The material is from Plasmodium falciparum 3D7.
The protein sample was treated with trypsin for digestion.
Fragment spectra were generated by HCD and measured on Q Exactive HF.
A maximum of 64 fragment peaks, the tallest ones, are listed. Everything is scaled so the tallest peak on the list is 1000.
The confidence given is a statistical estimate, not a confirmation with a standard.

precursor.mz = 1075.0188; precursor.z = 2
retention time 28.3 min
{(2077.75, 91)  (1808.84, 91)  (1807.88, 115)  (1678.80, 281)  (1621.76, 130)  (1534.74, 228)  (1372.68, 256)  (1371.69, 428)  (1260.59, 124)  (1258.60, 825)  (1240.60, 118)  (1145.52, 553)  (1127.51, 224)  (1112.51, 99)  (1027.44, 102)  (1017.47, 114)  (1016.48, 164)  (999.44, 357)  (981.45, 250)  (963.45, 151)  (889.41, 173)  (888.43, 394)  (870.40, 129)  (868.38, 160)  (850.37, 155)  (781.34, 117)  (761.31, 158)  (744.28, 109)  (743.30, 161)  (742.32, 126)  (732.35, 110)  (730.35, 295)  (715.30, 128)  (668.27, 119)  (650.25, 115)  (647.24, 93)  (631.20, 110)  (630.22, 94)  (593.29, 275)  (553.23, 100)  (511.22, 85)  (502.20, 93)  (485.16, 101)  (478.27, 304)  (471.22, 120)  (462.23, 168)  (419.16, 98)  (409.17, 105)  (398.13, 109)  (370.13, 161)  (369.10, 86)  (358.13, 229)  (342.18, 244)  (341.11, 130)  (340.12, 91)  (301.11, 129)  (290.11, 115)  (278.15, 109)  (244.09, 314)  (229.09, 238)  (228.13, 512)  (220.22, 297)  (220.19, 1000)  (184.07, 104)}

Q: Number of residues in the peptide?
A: It contains 19 residues.

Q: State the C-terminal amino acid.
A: K, lysine.

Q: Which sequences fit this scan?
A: INNEGSYIIEQGTHDSLMK
Reliability: confident, 99%

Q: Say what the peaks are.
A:
m/z 228.13: b2
m/z 229.09: int. NN
m/z 244.09: int. NE
m/z 278.15: y2
m/z 301.11: int. NEG
m/z 340.12: int. HDS
m/z 342.18: b3
m/z 358.13: int. NNE
m/z 471.22: b4
m/z 478.27: y4
m/z 511.22: b5-NH3
m/z 593.29: y5
m/z 730.35: y6
m/z 761.31: b7-NH3
m/z 870.40: y8-H2O
m/z 888.43: y8
m/z 999.44: y9-NH3
m/z 1016.48: y9
m/z 1127.51: y10-H2O
m/z 1145.52: y10
m/z 1240.60: y11-H2O
m/z 1258.60: y11
m/z 1371.69: y12
m/z 1534.74: y13
m/z 1621.76: y14
m/z 1678.80: y15
m/z 1807.88: y16

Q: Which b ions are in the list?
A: b2, b3 and b4.

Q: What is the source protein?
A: Multidrug resistance protein 1 (PF3D7_0523000, Q7K6A5), residues 663 to 681.

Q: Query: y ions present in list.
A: y2, y4, y5, y6, y8, y9, y10, y11, y12, y13, y14, y15 and y16.